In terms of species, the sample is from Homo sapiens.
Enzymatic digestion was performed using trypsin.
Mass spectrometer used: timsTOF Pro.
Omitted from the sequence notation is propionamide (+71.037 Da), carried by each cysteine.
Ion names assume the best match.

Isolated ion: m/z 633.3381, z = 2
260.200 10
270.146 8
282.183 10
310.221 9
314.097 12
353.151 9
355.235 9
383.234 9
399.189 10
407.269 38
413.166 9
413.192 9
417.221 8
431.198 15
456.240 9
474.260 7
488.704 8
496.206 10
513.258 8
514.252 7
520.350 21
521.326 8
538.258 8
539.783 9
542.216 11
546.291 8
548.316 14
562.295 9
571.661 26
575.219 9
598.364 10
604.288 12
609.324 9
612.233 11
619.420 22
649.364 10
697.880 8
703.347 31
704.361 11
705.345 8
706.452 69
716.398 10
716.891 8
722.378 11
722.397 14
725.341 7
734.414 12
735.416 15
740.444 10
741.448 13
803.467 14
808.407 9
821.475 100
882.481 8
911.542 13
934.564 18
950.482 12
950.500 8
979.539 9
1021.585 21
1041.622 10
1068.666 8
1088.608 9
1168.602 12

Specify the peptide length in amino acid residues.
Its length is 11 residues.

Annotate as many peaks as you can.
260.200 [y2], 407.269 [y3], 520.350 [y4], 619.420 [y5], 706.452 [y6], 821.475 [y7], 934.564 [y8], 1021.585 [y9], 803.467 [y7-H2O], 314.097 [b3-H2O], 542.216 [b5-H2O]

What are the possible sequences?
EDSLDSVLFLK
Estimated confidence: 0.99
Other contenders: none in contention

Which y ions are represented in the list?
y2, y3, y4, y5, y6, y7, y8 and y9.

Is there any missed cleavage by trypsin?
Missed cleavages: none.